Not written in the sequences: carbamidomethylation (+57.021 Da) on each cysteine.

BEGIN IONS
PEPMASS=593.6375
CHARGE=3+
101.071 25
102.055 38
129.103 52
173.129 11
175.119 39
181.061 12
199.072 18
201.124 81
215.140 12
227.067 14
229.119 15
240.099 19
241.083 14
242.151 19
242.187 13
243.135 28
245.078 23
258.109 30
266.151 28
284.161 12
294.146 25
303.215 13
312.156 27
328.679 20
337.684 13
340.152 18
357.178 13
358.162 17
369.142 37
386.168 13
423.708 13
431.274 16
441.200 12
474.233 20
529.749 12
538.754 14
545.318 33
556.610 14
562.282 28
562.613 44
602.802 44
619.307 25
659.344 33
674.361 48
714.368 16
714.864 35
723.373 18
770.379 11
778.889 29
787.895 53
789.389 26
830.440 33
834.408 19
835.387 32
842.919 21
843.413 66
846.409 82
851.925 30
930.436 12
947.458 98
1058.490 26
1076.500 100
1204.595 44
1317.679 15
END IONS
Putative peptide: unknown

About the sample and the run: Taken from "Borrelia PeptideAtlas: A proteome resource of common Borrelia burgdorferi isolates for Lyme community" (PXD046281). The sample was sourced from Borreliella burgdorferi.